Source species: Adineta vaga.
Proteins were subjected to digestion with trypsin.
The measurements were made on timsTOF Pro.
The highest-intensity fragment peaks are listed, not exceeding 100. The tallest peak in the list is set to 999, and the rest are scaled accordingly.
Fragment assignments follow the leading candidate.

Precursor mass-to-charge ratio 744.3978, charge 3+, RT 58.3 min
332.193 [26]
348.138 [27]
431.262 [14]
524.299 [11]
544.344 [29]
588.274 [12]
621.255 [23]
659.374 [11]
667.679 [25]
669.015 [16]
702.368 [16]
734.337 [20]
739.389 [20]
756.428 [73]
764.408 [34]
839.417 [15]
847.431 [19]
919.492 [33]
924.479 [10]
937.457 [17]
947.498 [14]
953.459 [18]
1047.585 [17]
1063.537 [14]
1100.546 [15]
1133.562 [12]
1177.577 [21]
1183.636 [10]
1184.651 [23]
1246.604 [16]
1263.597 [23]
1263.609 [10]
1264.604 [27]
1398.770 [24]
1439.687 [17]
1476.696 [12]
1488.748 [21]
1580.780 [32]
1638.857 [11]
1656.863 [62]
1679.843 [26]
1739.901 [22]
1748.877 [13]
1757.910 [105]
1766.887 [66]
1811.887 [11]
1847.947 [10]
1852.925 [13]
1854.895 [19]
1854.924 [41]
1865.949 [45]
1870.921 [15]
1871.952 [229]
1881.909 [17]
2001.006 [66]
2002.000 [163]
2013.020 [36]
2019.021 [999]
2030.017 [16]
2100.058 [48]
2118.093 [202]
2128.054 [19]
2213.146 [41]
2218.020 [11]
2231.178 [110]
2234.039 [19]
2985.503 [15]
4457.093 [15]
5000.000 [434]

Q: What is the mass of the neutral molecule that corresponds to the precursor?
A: With 1.00728 as the proton mass, (m/z − 1.00728) × 3 = 2230.172 Da.

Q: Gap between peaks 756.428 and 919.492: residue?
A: For a gap of 163.064, the match is tyrosine (Y), with residue mass 163.063.

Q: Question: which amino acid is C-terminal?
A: K = lysine.

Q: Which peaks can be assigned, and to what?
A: 332.193 -> y3 +NAK; 431.262 -> y4 +V; 544.344 -> y5 +I; 659.374 -> y6 +D; 756.428 -> y7 +P; 919.492 -> y8 +Y; 1047.585 -> y9 +K; 524.299 -> y9^2; 1184.651 -> y10 +H; 1398.770 -> y12 +LT; 764.408 -> y13^2 +E; 1656.863 -> y14 +E; 1757.910 -> y15 +T; 1871.952 -> y16 +N; 2019.021 -> y17 +F; 2118.093 -> y18 +V; 1638.857 -> y14-18; 1739.901 -> y15-18; 1854.924 -> y16-17; 2001.006 -> y17-18; 2002.000 -> y17-17; 2231.178 -> precursor

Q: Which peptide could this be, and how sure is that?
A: IVFNTEELTHKYPDIVNAK
Chance of being right: 0.99
Not ruled out: n/a

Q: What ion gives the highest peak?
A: m/z: 2019.021 | Ion: y17 | Description: the last 17 residues (FNTEELTHKYPDIVNAK), charge 1+

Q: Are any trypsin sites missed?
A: 1: after K11.